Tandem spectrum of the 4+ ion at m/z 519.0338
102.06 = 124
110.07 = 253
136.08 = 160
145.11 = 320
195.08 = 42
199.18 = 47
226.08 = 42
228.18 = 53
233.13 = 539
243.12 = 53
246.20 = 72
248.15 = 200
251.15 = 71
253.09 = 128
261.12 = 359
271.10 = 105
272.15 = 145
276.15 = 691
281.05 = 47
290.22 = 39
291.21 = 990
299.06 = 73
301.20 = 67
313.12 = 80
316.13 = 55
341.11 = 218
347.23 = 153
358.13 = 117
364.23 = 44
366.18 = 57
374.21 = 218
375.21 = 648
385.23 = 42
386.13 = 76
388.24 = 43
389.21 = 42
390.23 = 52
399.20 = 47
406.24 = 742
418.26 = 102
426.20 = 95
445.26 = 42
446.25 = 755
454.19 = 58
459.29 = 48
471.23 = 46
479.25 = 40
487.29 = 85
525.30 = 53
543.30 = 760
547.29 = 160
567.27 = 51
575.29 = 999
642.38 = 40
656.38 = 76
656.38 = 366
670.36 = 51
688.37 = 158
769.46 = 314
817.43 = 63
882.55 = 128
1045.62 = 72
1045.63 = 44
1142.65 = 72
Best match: (itraq4)-MVAELENPYILLHDK(itraq4)
Reliability: 99%
Also possible: none
Theoretical neutral mass: 2072.1220 Da
Error: -7.7 ppm
Intensity explained: 73%
Bond coverage: 14 of 14
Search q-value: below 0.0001
Protein's organism: Acidithiobacillus ferrooxidans
Observed mass: 2072.106 Da
Marked peaks:
- 102.06: Imm-E
- 110.07: Imm-H
- 136.08: Imm-Y
- 145.11: whole tag
- 248.15: a1
- 251.15: internal-LH
- 253.09: internal-HD
- 272.15: y3 2+
- 276.15: b1
- 291.21: y1
- 347.23: a2
- 364.23: internal-LLH
- 375.21: b2
- 385.23: y5 2+
- 388.24: y2-H2O
- 389.21: y2-NH3
- 406.24: y2
- 418.26: a3
- 446.25: b3
- 479.25: internal-LLHD
- 525.30: y3-H2O
- 543.30: y3
- 575.29: b4
- 656.38: y4
- 670.36: b5-H2O
- 688.37: b5
- 769.46: y5
- 817.43: b6
- 882.55: y6
- 1045.62: y7
- 1142.65: y8

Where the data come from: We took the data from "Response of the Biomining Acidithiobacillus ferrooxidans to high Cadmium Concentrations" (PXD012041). Organism(s): Acidithiobacillus ferrooxidans ATCC 53993. The study asks how the biomining acidophile Acidithiobacillus ferrooxidans ATCC 53993 copes with high cadmium concentrations. Cells grown without cadmium, cells adapted to 100 mM CdSO4 and cells given a 60 min shock in 75 mM CdSO4 were compared by iTRAQ 4-plex quantitative proteomics. The three labelled samples were pooled into one mix, which was injected three times as technical replicates. Recorded for this sample: strain: ATCC 53993; material: cells; itraq mix: control (114), adapted to 100 mM CdSO4 (115), 60 min shock in 75 mM CdSO4 (116). Digestion of the proteins employed trypsin. Data acquired on TripleTOF 5600.